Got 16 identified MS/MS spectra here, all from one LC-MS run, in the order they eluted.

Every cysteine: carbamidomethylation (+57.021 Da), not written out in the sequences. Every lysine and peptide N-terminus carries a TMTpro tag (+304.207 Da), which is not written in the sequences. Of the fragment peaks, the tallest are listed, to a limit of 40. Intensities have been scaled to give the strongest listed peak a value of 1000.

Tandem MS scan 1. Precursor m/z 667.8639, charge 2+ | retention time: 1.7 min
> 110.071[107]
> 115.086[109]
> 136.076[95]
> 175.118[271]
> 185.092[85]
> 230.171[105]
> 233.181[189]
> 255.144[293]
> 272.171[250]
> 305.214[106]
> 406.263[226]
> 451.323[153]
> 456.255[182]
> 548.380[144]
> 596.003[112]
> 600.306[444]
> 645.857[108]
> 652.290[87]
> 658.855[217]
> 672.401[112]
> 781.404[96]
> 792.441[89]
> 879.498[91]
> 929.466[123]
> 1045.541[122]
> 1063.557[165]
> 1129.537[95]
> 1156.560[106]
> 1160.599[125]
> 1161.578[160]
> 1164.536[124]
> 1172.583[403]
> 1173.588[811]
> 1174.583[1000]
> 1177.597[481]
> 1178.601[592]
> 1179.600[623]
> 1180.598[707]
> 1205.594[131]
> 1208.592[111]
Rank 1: TISEGSPSPR (99%)
Error: -2.2 ppm
Intensity explained: 27%
Cleavages seen: 6 of 9
Order not fixed by the main ion series: I2-E4, P7-S8
Marked peaks:
y1	175.118
y2	272.171
y4	456.255
y6	600.306
y9	929.466
b1	406.263
b5	792.441
b8	1063.557
b9	1160.599
y2-NH3	255.144
b8-H2O	1045.541
parent-H2O²⁺	658.855
cleaved tag	305.214

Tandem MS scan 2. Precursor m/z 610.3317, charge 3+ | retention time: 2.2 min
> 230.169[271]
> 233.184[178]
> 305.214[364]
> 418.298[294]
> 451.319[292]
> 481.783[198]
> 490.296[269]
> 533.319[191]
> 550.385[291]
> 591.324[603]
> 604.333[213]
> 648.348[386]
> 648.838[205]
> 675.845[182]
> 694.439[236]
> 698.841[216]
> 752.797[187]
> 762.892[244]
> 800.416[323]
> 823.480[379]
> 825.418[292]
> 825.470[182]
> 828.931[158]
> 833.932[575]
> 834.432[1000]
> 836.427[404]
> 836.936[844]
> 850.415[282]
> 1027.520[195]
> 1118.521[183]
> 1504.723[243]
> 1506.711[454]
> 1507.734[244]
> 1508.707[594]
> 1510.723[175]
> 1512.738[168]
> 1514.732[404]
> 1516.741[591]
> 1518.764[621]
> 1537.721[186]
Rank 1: LDDSDREGSVK (99%)
Error: -5.0 ppm
Intensity explained: 33%
Cleavages seen: 8 of 10
Order not fixed by the main ion series: S4-D5, G8-S9
Marked peaks:
y1	451.319
y2	550.385
y4	694.439
y5	823.480
y6²⁺	490.296
y8²⁺	591.324
y9²⁺	648.838
b1	418.298
b2	533.319
b3	648.348
b5	850.415
y6-NH3²⁺	481.783
b7-NH3	1118.521
parent-H2O³⁺	604.333
cleaved tag	305.214

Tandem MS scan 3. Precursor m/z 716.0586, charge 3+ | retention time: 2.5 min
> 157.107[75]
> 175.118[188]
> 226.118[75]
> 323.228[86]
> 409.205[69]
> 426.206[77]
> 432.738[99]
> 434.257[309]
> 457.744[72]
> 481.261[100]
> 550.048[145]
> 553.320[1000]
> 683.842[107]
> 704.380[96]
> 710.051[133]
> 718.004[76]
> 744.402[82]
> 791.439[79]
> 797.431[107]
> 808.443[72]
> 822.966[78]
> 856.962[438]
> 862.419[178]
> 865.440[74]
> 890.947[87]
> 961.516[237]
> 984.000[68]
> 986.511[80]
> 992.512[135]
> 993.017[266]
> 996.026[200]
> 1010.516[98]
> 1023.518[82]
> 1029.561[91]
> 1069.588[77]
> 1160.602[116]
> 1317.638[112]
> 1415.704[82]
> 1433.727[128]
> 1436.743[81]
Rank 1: EPQGALERPPVDHGLAR (99%)
Error: -3.5 ppm
Intensity explained: 53%
Cleavages seen: 8 of 16
Order not fixed by the main ion series: G4-E7, P10-D12, H13-A16
Marked peaks:
y1	175.118
y5	553.320
y8²⁺	432.738
y9	961.516
y9²⁺	481.261
y14²⁺	744.402
y15²⁺	808.443
y16²⁺	856.962
b1	434.257
b7	1029.561
b12²⁺	797.431
y1-H2O	157.107
parent-H2O³⁺	710.051
internal-PQ	226.118
internal-PPVD	409.205

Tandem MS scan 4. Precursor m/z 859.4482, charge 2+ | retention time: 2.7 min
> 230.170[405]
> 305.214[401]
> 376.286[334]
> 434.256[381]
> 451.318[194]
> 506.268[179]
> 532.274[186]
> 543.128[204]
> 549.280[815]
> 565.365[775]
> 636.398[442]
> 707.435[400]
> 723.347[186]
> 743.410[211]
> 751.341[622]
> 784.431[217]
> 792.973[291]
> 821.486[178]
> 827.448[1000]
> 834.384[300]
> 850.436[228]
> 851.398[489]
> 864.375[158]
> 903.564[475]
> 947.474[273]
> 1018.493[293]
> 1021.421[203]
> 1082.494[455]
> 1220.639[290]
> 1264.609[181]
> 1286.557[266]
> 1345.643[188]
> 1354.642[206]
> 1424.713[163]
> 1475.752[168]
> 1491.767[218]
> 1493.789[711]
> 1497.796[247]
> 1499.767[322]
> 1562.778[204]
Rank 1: EDSDM[+15.9949]LAAGGK (99%)
Error: -1.8 ppm
Intensity explained: 50%
Cleavages seen: 7 of 10
Order not fixed by the main ion series: S3-D4, M5-L6
Marked peaks:
y1	451.318
y3	565.365
y4	636.398
y5	707.435
b1	434.256
b2	549.280
b4	751.341
b7	1082.494
y10-CH4SO	1220.639
b5-CH4SO	834.384
b7-CH4SO	1018.493
a4	723.347
parent-CH4SO²⁺	827.448
parent-H2O²⁺	850.436
cleaved tag	305.214

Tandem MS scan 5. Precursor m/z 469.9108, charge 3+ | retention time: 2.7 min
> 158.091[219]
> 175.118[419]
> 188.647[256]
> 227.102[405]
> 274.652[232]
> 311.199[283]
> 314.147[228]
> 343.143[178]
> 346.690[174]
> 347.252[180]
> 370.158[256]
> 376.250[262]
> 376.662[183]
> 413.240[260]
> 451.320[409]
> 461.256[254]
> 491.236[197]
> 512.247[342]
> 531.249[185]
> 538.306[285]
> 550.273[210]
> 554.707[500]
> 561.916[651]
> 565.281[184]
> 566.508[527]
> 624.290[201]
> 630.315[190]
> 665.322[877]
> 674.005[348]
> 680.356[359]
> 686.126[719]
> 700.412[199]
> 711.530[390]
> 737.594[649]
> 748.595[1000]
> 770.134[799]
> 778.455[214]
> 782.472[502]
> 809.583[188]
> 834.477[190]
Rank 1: MDNITQPER (90%)
Error: -3.0 ppm
Intensity explained: 15%
Cleavages seen: 3 of 8
Order not fixed by the main ion series: M1-N3, T5-E8
Marked peaks:
y1	175.118
y5	630.315
b3	665.322
y1-NH3	158.091
y4-NH3	512.247

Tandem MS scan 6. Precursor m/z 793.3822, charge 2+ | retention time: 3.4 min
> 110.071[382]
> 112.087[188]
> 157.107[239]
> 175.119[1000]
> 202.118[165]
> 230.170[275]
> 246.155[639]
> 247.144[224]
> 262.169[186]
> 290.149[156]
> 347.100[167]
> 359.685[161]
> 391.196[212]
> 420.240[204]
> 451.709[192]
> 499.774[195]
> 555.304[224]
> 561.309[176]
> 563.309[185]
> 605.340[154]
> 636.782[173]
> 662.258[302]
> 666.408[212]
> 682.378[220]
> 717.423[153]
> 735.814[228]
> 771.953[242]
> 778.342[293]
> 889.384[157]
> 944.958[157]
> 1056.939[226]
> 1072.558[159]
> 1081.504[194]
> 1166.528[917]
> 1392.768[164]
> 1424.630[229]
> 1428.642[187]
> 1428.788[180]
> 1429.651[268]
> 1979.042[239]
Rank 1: DYPNICAGTDR (90%)
Error: -1.8 ppm
Intensity explained: 35%
Cleavages seen: 4 of 10
Order not fixed by the main ion series: Y2-G8
Marked peaks:
y1	175.119
y2	290.149
y3	391.196
y10	1166.528
b1	420.240
y1-H2O	157.107
y6-NH3	662.258
y8-NH3	889.384
a2	555.304
Imm-R-NH3	112.087

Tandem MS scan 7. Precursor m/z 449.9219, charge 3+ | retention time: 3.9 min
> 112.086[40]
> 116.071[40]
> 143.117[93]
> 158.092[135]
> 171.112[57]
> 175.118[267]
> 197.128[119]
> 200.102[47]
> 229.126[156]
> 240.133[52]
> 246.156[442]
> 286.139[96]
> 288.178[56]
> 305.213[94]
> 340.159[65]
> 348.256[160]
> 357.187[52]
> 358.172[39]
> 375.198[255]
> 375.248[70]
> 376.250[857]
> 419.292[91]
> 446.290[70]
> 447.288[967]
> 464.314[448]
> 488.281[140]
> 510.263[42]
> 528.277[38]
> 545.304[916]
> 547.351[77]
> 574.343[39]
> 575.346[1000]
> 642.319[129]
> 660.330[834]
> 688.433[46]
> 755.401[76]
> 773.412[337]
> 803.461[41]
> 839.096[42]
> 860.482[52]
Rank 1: AAQLDGLEAR (99%)
Error: -3.0 ppm
Intensity explained: 88%
Cleavages seen: 9 of 9
Order not fixed by the main ion series: none
Marked peaks:
y1	175.118
y2	246.156
y3	375.198
y4	488.281
y5	545.304
y6	660.330
y7	773.412
b1	376.250
b2	447.288
b3	575.346
b4	688.433
b5	803.461
b6	860.482
y1-NH3	158.092
y2-NH3	229.126
y3-H2O	357.187
y3-NH3	358.172
y5-NH3	528.277
y6-H2O	642.319
y7-H2O	755.401
a1	348.256
a2	419.292
a3	547.351
internal-GL-CO	143.117
internal-GL	171.112
internal-AQ	200.102
internal-LDG	286.139
Imm-R-NH3	112.086
cleaved tag	305.213

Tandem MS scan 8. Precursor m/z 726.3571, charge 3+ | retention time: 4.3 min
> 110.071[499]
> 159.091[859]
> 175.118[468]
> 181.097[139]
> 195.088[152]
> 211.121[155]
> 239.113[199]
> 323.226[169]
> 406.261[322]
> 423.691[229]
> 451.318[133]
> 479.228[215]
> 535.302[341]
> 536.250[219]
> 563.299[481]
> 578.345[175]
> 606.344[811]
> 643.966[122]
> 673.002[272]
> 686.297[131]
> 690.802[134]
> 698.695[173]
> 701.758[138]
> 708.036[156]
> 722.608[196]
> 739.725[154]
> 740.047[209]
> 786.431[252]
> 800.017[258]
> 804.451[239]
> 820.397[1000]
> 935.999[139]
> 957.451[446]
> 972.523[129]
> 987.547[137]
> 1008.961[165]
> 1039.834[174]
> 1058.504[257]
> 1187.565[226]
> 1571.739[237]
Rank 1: TEAPTWETHGNLMTER (99%)
Error: -2.2 ppm
Intensity explained: 66%
Cleavages seen: 10 of 15
Order not fixed by the main ion series: P4-T5, G10-L12, M13-E15
Marked peaks:
y1	175.118
y4	536.250
y7	820.397
y8	957.451
y8²⁺	479.228
y9	1058.504
y10	1187.565
y13	1571.739
b1	406.261
b2	535.302
b3	606.344
b5	804.451
b5-H2O	786.431
b6-H2O	972.523
a3	578.345
internal-HG	195.088
internal-TH-CO	211.121
internal-TH	239.113
Imm-H	110.071
Imm-W	159.091

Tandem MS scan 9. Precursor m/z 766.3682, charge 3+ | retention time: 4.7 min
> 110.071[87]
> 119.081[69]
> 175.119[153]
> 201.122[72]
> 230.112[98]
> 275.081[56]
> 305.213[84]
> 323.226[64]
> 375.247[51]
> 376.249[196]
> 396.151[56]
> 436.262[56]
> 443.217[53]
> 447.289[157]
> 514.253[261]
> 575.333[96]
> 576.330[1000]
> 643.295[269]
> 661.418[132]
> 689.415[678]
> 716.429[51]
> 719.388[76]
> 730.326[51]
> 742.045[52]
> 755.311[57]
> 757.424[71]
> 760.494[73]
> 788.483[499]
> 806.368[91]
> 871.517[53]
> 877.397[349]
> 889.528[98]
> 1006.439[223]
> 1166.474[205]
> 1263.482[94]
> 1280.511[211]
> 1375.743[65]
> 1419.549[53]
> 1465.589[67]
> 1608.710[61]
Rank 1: AAELVTQNCEAYEAHMR (99%)
Error: -3.2 ppm
Intensity explained: 84%
Cleavages seen: 15 of 16
Order not fixed by the main ion series: H15-M16
Marked peaks:
y1	175.119
y3	443.217
y4	514.253
y5	643.295
y6	806.368
y7	877.397
y8	1006.439
y9	1166.474
y10	1280.511
y12²⁺	755.311
b1	376.249
b2	447.289
b3	576.330
b4	689.415
b5	788.483
b6	889.528
y10-NH3	1263.482
b6-H2O	871.517
a4	661.418
internal-VT	201.122
internal-TQ	230.112
internal-NC	275.081
Imm-H	110.071
cleaved tag	305.213

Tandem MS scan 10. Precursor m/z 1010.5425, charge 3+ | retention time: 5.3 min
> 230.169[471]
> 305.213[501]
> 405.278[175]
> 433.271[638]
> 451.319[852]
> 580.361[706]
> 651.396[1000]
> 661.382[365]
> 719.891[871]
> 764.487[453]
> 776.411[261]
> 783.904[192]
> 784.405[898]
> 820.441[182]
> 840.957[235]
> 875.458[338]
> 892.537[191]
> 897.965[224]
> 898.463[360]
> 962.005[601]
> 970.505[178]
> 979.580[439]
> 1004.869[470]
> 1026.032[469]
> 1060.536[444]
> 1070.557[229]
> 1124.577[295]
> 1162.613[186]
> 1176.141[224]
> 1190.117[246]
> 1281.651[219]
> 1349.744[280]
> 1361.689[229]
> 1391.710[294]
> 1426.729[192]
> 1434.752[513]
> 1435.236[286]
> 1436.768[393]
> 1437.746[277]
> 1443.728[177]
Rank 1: QLDDKDDEINQQSQLAEK (99%)
Error: -2.6 ppm
Intensity explained: 73%
Cleavages seen: 14 of 17
Order not fixed by the main ion series: L2-D3, K5-D7
Marked peaks:
y1	451.319
y2	580.361
y3	651.396
y4	764.487
y5	892.537
y6	979.580
y9	1349.744
b1	433.271
b3	661.382
b4	776.411
b7²⁺	719.891
b8²⁺	784.405
b9²⁺	840.957
b10²⁺	897.965
b11²⁺	962.005
b12²⁺	1026.032
b15²⁺	1190.117
y15-H2O²⁺	1176.141
b13-H2O²⁺	1060.536
b14-H2O²⁺	1124.577
b17-NH3²⁺	1281.651
a1	405.278
parent-NH3³⁺	1004.869
cleaved tag	305.213
b10²⁺+i	898.463

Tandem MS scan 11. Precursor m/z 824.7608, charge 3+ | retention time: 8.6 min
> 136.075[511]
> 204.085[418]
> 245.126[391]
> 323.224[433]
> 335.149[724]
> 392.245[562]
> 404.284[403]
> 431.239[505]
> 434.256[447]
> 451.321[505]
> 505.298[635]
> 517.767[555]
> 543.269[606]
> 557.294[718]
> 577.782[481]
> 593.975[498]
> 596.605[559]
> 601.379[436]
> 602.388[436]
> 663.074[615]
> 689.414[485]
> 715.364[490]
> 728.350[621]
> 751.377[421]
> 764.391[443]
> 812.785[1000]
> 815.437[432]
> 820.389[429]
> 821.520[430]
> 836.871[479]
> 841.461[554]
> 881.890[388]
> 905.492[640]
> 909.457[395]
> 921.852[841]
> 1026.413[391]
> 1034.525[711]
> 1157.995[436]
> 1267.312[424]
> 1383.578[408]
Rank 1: SPISTDECSIQELEQK (90%)
Error: -4.2 ppm
Intensity explained: 18%
Cleavages seen: 7 of 15
Order not fixed by the main ion series: P2-I3, T5-D6, C8-E12, L13-Q15
Marked peaks:
y1	451.321
y4	821.520
b1	392.245
b3	602.388
b4	689.414
b6	905.492
b7	1034.525

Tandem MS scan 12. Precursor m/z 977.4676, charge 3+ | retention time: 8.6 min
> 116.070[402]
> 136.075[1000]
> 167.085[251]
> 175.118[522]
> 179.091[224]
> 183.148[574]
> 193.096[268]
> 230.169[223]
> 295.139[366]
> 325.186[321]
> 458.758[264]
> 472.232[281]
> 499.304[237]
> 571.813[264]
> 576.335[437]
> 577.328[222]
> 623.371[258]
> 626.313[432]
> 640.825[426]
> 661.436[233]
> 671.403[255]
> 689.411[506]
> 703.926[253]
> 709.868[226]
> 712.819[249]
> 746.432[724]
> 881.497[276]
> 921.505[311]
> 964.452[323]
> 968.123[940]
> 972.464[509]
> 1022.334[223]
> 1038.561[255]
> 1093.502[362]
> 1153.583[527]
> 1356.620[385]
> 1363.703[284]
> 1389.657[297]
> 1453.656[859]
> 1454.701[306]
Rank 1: AAEIGYEDPINPTYEATNAMYHR (90%)
Error: -2.3 ppm
Intensity explained: 40%
Cleavages seen: 9 of 22
Order not fixed by the main ion series: A1-E3, Y6-E7, P9-I10, T13-H22
Marked peaks:
y1	175.118
y11	1356.620
y12	1453.656
b3	576.335
b4	689.411
b5	746.432
b7	1038.561
b8	1153.583
b10	1363.703
b4-H2O	671.403
internal-PIN	325.186
Imm-Y	136.075

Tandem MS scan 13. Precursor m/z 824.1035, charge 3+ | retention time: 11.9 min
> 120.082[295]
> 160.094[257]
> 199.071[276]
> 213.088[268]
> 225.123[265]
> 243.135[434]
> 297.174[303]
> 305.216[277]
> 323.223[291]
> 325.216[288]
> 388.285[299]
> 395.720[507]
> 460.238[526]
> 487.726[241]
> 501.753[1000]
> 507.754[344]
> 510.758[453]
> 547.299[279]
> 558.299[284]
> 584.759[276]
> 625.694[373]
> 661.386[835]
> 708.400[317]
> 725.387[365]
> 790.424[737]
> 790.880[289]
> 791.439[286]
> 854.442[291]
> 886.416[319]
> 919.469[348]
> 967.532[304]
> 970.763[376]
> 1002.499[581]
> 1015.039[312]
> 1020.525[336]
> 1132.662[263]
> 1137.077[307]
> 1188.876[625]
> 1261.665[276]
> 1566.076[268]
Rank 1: ENLEETLQLEIENCK (99%)
Error: -1.3 ppm
Intensity explained: 29%
Cleavages seen: 8 of 14
Order not fixed by the main ion series: E1-L3, L7-Q8, L9-E10, N13-K15
Marked peaks:
y3	725.387
y4	854.442
y5	967.532
b3	661.386
b4	790.424
b5	919.469
b6	1020.525
b8	1261.665
b6-H2O	1002.499
cleaved tag	305.216

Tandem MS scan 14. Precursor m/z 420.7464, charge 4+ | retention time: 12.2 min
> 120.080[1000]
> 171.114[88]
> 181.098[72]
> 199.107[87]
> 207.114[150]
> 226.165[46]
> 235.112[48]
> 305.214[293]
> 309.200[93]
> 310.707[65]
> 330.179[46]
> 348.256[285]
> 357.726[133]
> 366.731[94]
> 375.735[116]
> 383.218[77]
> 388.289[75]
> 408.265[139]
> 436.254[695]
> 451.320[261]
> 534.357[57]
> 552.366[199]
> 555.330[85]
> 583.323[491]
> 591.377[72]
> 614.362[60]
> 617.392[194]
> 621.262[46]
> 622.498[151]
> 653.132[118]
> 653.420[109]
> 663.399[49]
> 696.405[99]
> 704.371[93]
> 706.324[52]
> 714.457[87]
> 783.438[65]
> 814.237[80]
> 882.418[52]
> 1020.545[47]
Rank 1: MFLSFPTTK (99%)
Error: -2.9 ppm
Intensity explained: 64%
Cleavages seen: 8 of 8
Order not fixed by the main ion series: none
Marked peaks:
y1	451.320
y1²⁺	226.165
y2	552.366
y3	653.420
y4²⁺	375.735
b1	436.254
b2	583.323
b3	696.405
b4	783.438
y2-H2O	534.357
y4-H2O²⁺	366.731
a2	555.330
internal-PT-CO	171.114
internal-PT-H2O	181.098
internal-PT	199.107
Imm-F	120.080
cleaved tag	305.214

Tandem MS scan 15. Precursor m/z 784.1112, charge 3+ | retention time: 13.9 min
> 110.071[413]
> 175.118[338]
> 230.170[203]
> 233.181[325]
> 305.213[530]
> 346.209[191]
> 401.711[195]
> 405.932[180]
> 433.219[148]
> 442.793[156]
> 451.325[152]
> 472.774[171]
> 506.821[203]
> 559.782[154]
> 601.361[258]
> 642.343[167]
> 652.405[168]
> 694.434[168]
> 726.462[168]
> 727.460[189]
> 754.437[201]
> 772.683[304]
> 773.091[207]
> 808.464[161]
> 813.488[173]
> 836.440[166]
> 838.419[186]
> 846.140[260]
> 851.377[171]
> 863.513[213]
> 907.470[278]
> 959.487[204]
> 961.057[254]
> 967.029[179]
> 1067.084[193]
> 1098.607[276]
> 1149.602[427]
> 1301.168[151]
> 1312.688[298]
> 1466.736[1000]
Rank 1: FKPGYLEATLNWFR (99%)
Error: -0.6 ppm
Intensity explained: 34%
Cleavages seen: 6 of 13
Order not fixed by the main ion series: F1-K2, P3-Y5, L6-E7, L10-F13
Marked peaks:
y1	175.118
y6	836.440
y7	907.470
y9	1149.602
y12	1466.736
b2²⁺	442.793
b5²⁺	601.361
b9²⁺	808.464
cleaved tag	305.213

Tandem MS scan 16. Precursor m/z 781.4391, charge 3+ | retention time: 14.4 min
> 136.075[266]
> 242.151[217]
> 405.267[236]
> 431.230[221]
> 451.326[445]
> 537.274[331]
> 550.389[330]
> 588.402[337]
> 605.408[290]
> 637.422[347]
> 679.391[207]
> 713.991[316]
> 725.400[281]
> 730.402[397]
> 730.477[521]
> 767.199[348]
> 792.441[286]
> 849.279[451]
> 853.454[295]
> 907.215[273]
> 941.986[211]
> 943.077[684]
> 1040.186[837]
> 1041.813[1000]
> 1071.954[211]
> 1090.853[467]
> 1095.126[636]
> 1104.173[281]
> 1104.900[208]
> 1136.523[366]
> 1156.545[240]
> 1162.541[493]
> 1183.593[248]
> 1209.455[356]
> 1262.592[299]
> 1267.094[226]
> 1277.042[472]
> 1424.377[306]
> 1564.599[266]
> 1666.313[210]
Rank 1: FCLQYGAALIYTSVK (90%)
Error: -2.0 ppm
Intensity explained: 14%
Cleavages seen: 5 of 14
Order not fixed by the main ion series: F1-L3, Y5-T12
Marked peaks:
y1	451.326
y2	550.389
y3	637.422
b3	725.400
b4	853.454
Imm-Y	136.075

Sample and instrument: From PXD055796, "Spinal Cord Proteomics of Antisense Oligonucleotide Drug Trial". The sample was obtained from Homo sapiens. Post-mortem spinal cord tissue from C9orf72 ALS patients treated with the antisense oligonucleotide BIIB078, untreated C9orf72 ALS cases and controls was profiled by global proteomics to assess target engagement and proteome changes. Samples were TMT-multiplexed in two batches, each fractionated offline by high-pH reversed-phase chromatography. Experimental condition: run type: fraction series; material: spinal cord tissue; extract: high-pH reversed-phase peptide fraction; fraction: 54. Peptides were produced with trypsin as the protease. Data were collected with HCD fragmentation on Orbitrap Astral.